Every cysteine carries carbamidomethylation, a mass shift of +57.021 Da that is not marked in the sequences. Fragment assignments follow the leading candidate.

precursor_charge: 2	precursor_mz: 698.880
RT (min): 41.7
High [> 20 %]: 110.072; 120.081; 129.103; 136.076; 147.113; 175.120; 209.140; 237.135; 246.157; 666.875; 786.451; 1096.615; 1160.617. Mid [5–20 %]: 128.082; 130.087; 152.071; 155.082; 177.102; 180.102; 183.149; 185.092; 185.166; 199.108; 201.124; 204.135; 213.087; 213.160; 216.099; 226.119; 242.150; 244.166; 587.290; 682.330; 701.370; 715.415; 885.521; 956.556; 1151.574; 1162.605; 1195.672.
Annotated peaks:
ion	m/z
y1	175.120
y2	246.157
y7	715.415
y8	786.451
y9	885.521
y10	956.556
y12	1160.617
b2	237.135
b7	682.330
y12-CH4SO	1096.615
a2	209.140
parent-CH4SO(2+)	666.875
internal-AVA	242.150
immonium H	110.072
Candidate sequences: {"HVGM(+15.99)AVAGLLADAR": "90%"}
Modified residues: oxidation on M4 | Elemental formula: C59H101N19O18S | Cleavages seen: 7 of 13 | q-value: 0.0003 | Organism: Homo sapiens | Neutral mass: 1395.745 Da

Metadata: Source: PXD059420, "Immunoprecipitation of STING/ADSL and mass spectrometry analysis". The sample material stems from Homo sapiens. Experimental condition: strain: BT-549; material: cells; genotype: Flag-STING expression; treatment: anti-Flag immunoprecipitation. For digestion, trypsin was used. The fragmentation method was HCD, and the measurements were made on LTQ Orbitrap Elite.